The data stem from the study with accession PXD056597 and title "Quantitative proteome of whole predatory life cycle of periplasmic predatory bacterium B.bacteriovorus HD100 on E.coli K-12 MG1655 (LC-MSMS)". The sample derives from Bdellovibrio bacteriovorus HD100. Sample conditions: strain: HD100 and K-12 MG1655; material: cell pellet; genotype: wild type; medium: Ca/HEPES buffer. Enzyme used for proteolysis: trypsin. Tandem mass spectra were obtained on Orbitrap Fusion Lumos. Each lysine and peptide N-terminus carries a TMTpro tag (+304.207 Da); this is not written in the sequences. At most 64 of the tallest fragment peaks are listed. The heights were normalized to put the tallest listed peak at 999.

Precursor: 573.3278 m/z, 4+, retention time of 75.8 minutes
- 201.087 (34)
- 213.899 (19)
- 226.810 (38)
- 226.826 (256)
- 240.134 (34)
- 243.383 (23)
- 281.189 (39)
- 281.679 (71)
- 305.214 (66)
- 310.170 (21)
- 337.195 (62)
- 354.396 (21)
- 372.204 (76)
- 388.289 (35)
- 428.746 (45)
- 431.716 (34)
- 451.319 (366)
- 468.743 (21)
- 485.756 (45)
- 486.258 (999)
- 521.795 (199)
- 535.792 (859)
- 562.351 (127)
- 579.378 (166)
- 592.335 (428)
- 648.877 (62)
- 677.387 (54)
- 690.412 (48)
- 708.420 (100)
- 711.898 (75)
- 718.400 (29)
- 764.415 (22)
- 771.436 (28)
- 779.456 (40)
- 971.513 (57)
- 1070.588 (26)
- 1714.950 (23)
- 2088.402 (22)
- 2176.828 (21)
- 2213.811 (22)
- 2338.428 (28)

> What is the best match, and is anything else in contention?
VHSDLDVLLGSAAEQK (99%)

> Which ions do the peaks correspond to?
201.087 [int. AE], 281.679 [y2-NH3 2+], 305.214 [tag ion], 372.204 [b4 2+], 428.746 [b5 2+], 451.319 [y1], 486.258 [b6 2+], 535.792 [b7 2+], 562.351 [y2-NH3], 579.378 [y2], 592.335 [b8 2+], 648.877 [b9 2+], 677.387 [b10 2+], 690.412 [y3-H2O], 708.420 [y3], 711.898 [b11-H2O 2+], 779.456 [y4], 971.513 [b6], 1070.588 [b7]